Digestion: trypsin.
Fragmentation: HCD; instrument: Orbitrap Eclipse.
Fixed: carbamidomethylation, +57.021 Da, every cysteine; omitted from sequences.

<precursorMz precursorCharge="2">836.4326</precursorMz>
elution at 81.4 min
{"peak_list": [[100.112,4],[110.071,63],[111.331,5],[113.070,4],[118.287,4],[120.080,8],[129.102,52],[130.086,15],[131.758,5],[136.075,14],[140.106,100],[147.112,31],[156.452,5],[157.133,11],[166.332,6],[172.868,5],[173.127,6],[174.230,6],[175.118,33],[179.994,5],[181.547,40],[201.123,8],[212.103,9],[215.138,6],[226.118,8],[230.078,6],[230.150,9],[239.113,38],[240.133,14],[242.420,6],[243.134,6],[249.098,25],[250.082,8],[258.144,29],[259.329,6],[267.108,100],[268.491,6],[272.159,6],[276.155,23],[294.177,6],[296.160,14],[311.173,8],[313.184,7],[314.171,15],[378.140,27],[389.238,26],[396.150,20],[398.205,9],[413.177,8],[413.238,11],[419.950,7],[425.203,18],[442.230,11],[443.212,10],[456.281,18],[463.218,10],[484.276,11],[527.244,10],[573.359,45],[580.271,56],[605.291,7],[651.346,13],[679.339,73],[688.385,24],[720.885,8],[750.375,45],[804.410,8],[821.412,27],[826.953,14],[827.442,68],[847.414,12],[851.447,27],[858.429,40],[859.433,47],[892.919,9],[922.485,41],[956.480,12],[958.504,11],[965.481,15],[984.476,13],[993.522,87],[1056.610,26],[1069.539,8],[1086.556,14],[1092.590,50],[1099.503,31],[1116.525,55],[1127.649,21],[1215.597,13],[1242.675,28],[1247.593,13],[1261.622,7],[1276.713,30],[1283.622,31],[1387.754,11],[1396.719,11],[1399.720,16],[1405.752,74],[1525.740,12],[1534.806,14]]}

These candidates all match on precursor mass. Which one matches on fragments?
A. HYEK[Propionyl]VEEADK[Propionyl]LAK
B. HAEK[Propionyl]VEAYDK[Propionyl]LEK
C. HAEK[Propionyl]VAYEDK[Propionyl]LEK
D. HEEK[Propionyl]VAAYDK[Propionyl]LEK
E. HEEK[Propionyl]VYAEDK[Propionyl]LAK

Option D: HEEK[Propionyl]VAAYDK[Propionyl]LEK. b and y ion matches: 4 for A, 15 for B, 11 for C, 22 for D and 11 for E.

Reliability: 90%
What each peak is: 147.112 [y1], 276.155 [y2], 389.238 [y3], 573.359 [y4], 688.385 [y5], 851.447 [y6], 922.485 [y7], 993.522 [y8], 1092.590 [y9], 1276.713 [y10], 1405.752 [y11], 1534.806 [y12], 267.108 [b2], 396.150 [b3], 580.271 [b4], 679.339 [b5], 750.375 [b6], 821.412 [b7], 984.476 [b8], 1099.503 [b9], 1283.622 [b10], 1525.740 [b12], 129.102 [y1-H2O], 130.086 [y1-NH3], 258.144 [y2-H2O], 1387.754 [y11-H2O], 249.098 [b2-H2O], 378.140 [b3-H2O], 239.113 [a2], 651.346 [a5], 956.480 [a8], 215.138 [internal LE-CO], 243.134 [internal LE], 296.160 [internal EK[Propionyl]-H2O], 314.171 [internal EK[Propionyl]], 413.238 [internal EK[Propionyl]V], 425.203 [internal EEK[Propionyl]-H2O], 443.212 [internal EEK[Propionyl]], 463.218 [internal YDK[Propionyl]], 484.276 [internal EK[Propionyl]VA], 110.071 [H immonium], 136.075 [Y immonium]